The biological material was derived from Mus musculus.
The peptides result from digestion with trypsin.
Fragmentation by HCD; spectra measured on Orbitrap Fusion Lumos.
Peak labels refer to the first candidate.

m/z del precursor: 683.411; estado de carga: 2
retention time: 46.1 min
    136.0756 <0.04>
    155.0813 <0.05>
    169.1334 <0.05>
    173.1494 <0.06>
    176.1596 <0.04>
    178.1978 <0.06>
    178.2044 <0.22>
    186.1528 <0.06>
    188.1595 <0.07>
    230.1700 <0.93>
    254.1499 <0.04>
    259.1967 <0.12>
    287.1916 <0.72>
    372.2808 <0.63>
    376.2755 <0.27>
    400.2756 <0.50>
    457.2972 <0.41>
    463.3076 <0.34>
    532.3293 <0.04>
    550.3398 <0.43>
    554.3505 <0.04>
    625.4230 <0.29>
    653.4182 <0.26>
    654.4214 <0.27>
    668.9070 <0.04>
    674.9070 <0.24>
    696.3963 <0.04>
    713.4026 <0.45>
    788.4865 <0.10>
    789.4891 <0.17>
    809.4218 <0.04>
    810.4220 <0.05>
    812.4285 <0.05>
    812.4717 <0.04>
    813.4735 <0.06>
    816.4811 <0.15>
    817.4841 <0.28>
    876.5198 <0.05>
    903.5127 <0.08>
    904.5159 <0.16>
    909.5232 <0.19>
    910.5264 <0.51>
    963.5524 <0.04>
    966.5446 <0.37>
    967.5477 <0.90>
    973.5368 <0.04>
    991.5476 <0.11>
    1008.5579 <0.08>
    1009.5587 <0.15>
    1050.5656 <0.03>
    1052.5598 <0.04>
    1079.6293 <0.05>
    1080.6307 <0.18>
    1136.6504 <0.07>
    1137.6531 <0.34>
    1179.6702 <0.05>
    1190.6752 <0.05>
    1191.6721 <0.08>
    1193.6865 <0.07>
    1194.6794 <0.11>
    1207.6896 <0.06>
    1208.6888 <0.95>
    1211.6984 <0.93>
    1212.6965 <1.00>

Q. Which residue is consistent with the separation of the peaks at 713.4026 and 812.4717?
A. The gap comes to 99.0691. The residue that fits is valine (V), residue mass 99.0684.

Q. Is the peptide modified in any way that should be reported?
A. Yes, the peptide bears a TMT 6/10/11-plex tag on the N-terminus and a TMT 6/10/11-plex tag on K9.

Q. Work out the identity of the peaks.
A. 136.08 = imm(Y); 230.17 = whole tag; 254.15 = int. GPV; 259.20 = a1; 287.19 = b1; 372.28 = a2; 376.28 = y1; 400.28 = b2; 457.30 = b3; 463.31 = y2; 532.33 = y3-H2O; 550.34 = y3; 554.35 = b4; 625.42 = a5; 653.42 = b5; 713.40 = y4; 788.49 = a6; 812.47 = y5; 816.48 = b6; 903.51 = b7; 909.52 = y6; 966.54 = y7; 1079.63 = y8

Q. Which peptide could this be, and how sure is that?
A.
1. [+229.1629]-GIGPVYSSK[+229.1629], probability 0.99

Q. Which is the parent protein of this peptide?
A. Adenylosuccinate synthetase isozyme 2 (Adss2, P46664), residues 165 to 173.

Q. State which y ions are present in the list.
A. y1, y2, y3, y4, y5, y6, y7 and y8.